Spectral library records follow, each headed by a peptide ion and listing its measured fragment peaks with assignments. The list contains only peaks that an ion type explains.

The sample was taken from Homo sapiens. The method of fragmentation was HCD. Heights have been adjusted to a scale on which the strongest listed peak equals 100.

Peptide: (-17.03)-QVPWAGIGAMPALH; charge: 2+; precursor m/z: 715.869
ion at 110.072, 14 = imm H
ion at 156.077, 55 = y1
ion at 159.092, 6 = imm W
ion at 169.098, 11 = internal-PA
ion at 256.145, 58 = internal-PW-CO
ion at 269.162, 22 = y2
ion at 282.182, 10 = internal-PAL
ion at 284.140, 72 = internal-PW
ion at 308.162, 25 = b3
ion at 340.199, 5 = y3
ion at 355.177, 32 = internal-PWA
ion at 412.199, 46 = internal-PWAG
ion at 419.242, 5 = y4-H2O
ion at 437.252, 100 = y4
ion at 466.246, 33 = a4
ion at 494.242, 31 = b4
ion at 525.285, 9 = internal-PWAGI
ion at 565.279, 27 = b5
ion at 568.293, 19 = y5
ion at 610.820, 8 = y12++
ion at 622.300, 32 = b6
ion at 639.331, 7 = y6
ion at 696.352, 57 = y7
ion at 792.408, 5 = b8
ion at 809.436, 8 = y8
ion at 866.458, 41 = y9
ion at 937.496, 26 = y10
Confidence: near certain, 99%

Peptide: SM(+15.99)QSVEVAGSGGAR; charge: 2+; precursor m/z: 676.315
ion at 101.071, 8 = imm Q
ion at 171.076, 11 = b2-CH4SO
ion at 175.119, 4 = y1
ion at 188.102, 3 = internal-QS-CO
ion at 216.098, 6 = internal-QS
ion at 235.074, 42 = b2
ion at 276.101, 6 = internal-M(+15.99)Q
ion at 299.134, 8 = b3-CH4SO
ion at 360.198, 7 = y4
ion at 363.132, 21 = b3
ion at 432.155, 16 = b4-H2O
ion at 444.206, 3 = internal-QSVE
ion at 447.230, 4 = y5
ion at 450.164, 15 = b4
ion at 504.252, 32 = y6
ion at 531.221, 11 = b5-H2O
ion at 550.278, 11 = y12-H2O++
ion at 575.289, 61 = y7
ion at 644.317, 17 = prec-CH4SO++
ion at 674.357, 48 = y8
ion at 678.274, 4 = b6
ion at 785.387, 6 = y9-H2O
ion at 803.399, 100 = y9
ion at 902.466, 51 = y10
ion at 971.487, 4 = y11-H2O
ion at 989.500, 66 = y11
ion at 1099.548, 8 = y12-H2O
ion at 1100.533, 16 = y12-NH3
ion at 1117.558, 60 = y12
Confidence: near certain, 99%

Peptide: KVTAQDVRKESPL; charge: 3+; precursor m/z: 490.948
ion at 145.097, 11 = internal-TA-CO
ion at 173.091, 7 = internal-TA
ion at 173.128, 12 = internal-VT-CO
ion at 201.123, 10 = internal-VT
ion at 229.154, 90 = y2
ion at 316.184, 11 = y3
ion at 405.743, 7 = y7-H2O++
ion at 414.750, 70 = y7++
ion at 416.176, 9 = internal-TAQD
ion at 485.272, 21 = prec-NH3+++
ion at 513.315, 8 = internal-VRKE
ion at 536.292, 13 = y9++
ion at 571.812, 14 = y10++
ion at 613.331, 12 = b11-NH3++
ion at 621.848, 16 = b11++
ion at 622.335, 100 = y11++
ion at 643.339, 21 = b6
ion at 671.868, 58 = y12++
ion at 729.422, 7 = y6
ion at 828.494, 9 = y7
ion at 943.515, 13 = y8
ion at 1071.573, 9 = y9
ion at 1142.614, 7 = y10
Confidence: near certain, 99%

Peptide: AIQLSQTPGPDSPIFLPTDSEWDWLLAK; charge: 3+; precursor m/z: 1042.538
ion at 120.081, 45 = imm F
ion at 147.113, 15 = y1
ion at 157.134, 15 = a2
ion at 183.150, 16 = internal-PI-CO
ion at 185.129, 17 = b2
ion at 211.144, 16 = internal-PI
ion at 218.150, 27 = y2
ion at 242.151, 15 = internal-IQ
ion at 313.188, 73 = b3
ion at 314.134, 13 = internal-PTD
ion at 331.235, 24 = y3
ion at 358.214, 13 = internal-PIF
ion at 367.162, 21 = internal-PGPD
ion at 426.272, 24 = b4
ion at 444.318, 14 = y4
ion at 454.194, 20 = internal-PGPDS
ion at 513.304, 18 = b5
ion at 530.212, 14 = internal-PTDSE
ion at 630.401, 28 = y5
ion at 641.363, 12 = b6
ion at 724.401, 20 = b7-H2O
ion at 730.858, 55 = y12++
ion at 731.359, 55 = y12++ 13C
ion at 742.411, 47 = b7
ion at 745.424, 15 = y6
ion at 896.490, 12 = b9
ion at 931.508, 20 = y7
ion at 1147.583, 16 = y9
ion at 1262.608, 16 = y10
ion at 1363.653, 15 = y11
ion at 1460.712, 100 = y12
Confidence: near certain, 99%